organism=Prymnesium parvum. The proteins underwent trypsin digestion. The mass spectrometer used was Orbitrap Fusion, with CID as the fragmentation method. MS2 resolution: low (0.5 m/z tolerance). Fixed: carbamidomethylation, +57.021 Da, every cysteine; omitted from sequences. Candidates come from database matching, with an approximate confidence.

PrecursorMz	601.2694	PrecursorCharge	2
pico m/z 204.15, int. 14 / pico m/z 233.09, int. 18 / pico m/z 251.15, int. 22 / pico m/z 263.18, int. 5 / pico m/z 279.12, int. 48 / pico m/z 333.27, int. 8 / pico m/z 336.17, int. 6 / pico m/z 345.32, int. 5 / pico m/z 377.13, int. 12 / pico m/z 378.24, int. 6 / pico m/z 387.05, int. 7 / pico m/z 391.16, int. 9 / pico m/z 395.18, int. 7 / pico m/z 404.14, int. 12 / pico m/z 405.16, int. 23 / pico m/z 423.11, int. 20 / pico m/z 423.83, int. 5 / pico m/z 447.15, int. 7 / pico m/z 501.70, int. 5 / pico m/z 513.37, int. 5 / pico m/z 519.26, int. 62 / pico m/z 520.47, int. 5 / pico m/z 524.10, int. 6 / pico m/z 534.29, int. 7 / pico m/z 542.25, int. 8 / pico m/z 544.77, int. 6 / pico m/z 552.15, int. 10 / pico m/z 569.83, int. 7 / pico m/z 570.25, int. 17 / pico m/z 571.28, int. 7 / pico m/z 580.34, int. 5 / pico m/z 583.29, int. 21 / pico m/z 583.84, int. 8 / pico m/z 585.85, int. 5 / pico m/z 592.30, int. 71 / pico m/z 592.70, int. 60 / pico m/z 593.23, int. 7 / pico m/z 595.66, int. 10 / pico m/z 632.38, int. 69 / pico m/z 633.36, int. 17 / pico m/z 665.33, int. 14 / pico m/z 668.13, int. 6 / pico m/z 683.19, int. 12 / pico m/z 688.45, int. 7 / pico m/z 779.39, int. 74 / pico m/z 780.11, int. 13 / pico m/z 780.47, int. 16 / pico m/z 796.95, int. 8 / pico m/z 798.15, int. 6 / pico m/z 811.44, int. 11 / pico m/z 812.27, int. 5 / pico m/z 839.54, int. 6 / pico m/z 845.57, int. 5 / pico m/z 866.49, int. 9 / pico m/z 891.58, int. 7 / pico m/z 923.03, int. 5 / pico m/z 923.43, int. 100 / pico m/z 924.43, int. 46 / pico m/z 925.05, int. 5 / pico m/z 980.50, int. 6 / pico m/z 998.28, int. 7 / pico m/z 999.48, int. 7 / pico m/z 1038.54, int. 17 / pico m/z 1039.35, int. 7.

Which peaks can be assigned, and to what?
y(2) = 204.15, y(3) = 333.27, y(4) = 404.14, y(5) = 519.26, y(6) = 632.38, y(7) = 779.39, y(8) = 866.49, y(9) = 923.43, y(10) = 1038.54, b(2) = 279.12, b(3) = 336.17, b(4) = 423.11, b(5) = 570.25, b(6) = 683.19, b(9) = 998.28, b(4)-H2O = 405.16, b(5)-H2O = 552.15, b(6)-H2O = 665.33, b(9)-H2O = 980.50, a(2) = 251.15, a(4) = 395.18, a(5) = 542.25, parent-H2O^2 = 592.30, b(5) M+1 = 571.28, y(6) M+1 = 633.36, y(9) M+1 = 924.43, y(10) M+1 = 1039.35

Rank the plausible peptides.
YDGSFIDAEGK
Confidence in the match: 99%

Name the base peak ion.
The signal at m/z 923.43 is annotated y(9): the last 9 residues (GSFIDAEGK), charge 1+.

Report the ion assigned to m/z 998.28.
m/z: 998.28 | Ion: b(9) | Description: the first 9 residues (YDGSFIDAE), charge 1+